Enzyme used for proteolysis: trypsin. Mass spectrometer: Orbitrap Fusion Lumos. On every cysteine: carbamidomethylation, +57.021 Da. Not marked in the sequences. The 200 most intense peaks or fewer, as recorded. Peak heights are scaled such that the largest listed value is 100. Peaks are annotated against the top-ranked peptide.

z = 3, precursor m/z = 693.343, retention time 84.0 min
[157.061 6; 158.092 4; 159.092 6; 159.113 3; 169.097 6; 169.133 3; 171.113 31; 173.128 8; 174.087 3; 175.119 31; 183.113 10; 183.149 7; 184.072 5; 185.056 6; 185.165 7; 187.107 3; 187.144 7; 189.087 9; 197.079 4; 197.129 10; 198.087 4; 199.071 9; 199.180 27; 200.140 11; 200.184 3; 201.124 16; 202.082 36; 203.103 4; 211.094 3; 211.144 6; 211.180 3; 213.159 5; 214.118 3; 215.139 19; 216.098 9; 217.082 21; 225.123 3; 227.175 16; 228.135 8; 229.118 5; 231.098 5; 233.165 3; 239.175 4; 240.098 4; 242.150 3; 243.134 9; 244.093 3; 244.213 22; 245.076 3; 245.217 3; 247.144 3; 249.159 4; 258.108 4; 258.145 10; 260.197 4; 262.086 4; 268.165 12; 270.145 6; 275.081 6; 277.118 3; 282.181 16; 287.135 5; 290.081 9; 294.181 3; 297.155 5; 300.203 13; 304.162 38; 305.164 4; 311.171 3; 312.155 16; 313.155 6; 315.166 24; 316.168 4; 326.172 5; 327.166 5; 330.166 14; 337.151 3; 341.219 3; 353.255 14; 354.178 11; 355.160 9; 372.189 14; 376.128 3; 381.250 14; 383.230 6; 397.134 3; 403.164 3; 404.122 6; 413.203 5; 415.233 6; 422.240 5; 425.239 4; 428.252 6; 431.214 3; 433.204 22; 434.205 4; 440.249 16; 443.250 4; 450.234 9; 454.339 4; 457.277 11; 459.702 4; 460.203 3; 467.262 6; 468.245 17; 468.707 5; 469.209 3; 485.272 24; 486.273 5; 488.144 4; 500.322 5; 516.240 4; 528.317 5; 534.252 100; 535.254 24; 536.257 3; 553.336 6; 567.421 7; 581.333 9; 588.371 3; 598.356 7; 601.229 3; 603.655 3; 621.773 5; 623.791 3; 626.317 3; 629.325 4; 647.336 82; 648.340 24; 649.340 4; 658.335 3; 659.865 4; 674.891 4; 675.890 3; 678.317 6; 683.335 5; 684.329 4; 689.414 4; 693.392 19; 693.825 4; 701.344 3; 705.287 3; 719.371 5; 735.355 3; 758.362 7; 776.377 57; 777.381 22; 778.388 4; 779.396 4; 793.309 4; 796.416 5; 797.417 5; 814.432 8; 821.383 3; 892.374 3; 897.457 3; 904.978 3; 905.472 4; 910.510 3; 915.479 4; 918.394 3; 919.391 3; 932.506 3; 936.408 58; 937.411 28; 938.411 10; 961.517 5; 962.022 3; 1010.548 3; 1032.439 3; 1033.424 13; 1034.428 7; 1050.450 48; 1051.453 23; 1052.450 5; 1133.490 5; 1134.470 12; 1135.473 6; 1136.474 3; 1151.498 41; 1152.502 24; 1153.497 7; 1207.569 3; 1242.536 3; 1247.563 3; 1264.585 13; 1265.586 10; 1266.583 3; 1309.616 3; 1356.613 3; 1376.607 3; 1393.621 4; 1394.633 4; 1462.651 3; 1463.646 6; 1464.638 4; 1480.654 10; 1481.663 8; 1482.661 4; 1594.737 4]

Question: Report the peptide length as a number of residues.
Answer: Length: 18 residues.

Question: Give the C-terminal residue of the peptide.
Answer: Arginine, symbol R.

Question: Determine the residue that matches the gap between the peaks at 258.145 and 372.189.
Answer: Difference 114.044, in line with asparagine (N) (residue mass 114.043).

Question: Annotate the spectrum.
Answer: y1-NH3 (158.092); b2 (171.113); IS-CO internal (173.128); SN-CO internal (174.087); y1 (175.119); IS-H2O internal (183.113); SN-H2O internal (184.072); LT-CO internal (187.144); SE-CO internal (189.087); LT-H2O internal (197.129); TN-H2O internal (198.087); SE-H2O internal (199.071); IL-CO internal (199.180); NI-CO internal (200.140); IL-CO internal M+1 (200.184); IS internal (201.124); SN internal (202.082); TE-CO internal (203.103); LT internal (215.139); TN internal (216.098); SE internal (217.082); EL-H2O internal (225.123); IL internal (227.175); NI internal (228.135); TE internal (231.098); EL internal (243.134); b3 (258.145); CE-CO internal (262.086); NC internal (275.081); y2-NH3 (287.135); CE internal (290.081); y2 (304.162); y2 M+1 (305.164); LSE-H2O internal (312.155); y5-H2O(2+) (315.166); LSE internal (330.166); NIL internal (341.219); b4-H2O (354.178); b4-NH3 (355.160); b4 (372.189); TNC internal (376.128); CEI internal (403.164); NCE internal (404.122); ISNI internal (428.252); SELT internal (431.214); y3 (433.204); y3 M+1 (434.205); ILSE internal (443.250); a5 (457.277); y7-H2O(2+) (459.702); y7-H2O(2+) M+1 (460.203); b5-H2O (467.262); b5-NH3 (468.245); y7(2+) (468.707); y7(2+) M+1 (469.209); b5 (485.272); b5 M+1 (486.273); y4-H2O (516.240); y4 (534.252); y4 M+1 (535.254); y4 M+2 (536.257); b6-NH3 (581.333); b6 (598.356); y10-H2O(2+) (623.791); y5-H2O (629.325); y5 (647.336); y5 M+1 (648.340); y5 M+2 (649.340); y6-H2O (758.362); y6 (776.377); y6 M+1 (777.381); y6 M+2 (778.388); y6 M+3 (779.396); b8-H2O (796.416); b8 (814.432); y7-H2O (918.394); y7-H2O M+1 (919.391); y7 (936.408); y7 M+1 (937.411); y7 M+2 (938.411); b10-H2O (1010.548); y8-H2O (1032.439); y8-NH3 (1033.424); y8-NH3 M+1 (1034.428); y8 (1050.450); y8 M+1 (1051.453); y8 M+2 (1052.450); y9-H2O (1133.490); y9-NH3 (1134.470); y9-NH3 M+1 (1135.473); y9-NH3 M+2 (1136.474); y9 (1151.498); y9 M+1 (1152.502); y9 M+2 (1153.497); y10-NH3 (1247.563); y10 (1264.585); y10 M+1 (1265.586); y10 M+2 (1266.583); y11-NH3 (1376.607); y11 (1393.621); y11 M+1 (1394.633); y12-H2O (1462.651); y12 (1480.654); y12 M+1 (1481.663); y12 M+2 (1482.661)

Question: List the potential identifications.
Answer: GISNILSELTNCEITEER (confidence 0.99)